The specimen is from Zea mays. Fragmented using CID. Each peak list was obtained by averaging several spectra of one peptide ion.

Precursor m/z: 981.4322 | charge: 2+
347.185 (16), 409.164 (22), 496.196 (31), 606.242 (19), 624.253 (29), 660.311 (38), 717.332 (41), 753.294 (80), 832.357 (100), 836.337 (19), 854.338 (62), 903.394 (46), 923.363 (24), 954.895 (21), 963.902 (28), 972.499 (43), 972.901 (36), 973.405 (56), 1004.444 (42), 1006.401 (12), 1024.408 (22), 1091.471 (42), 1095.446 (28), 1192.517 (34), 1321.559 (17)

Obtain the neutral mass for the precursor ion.
1960.850 Da, calculated as (m/z − 1.00728) × 2.

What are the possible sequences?
QPAESQETSTAN[+0.9840]GPSEAEK [99%]

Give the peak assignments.
832.357 y8; 753.294 b7-17; 854.338 b8-17; 973.405 prec-17^2+ iso1; 903.394 y9; 1091.471 y11; 1004.444 y10; 717.332 y7; 660.311 y6; 972.901 prec-17^2+; 1192.517 y12; 496.196 b5-17; 624.253 b6-17; 409.164 b4-17; 1321.559 y13; 347.185 y3

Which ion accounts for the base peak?
At m/z 832.357 the ion is y8, which denotes the last 8 residues (NGPSEAEK), charge 1+.

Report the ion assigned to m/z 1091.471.
The peak at m/z 1091.471 is y11: the last 11 residues (STANGPSEAEK), charge 1+.

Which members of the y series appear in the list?
y3, y6, y7, y8, y9, y10, y11, y12 and y13.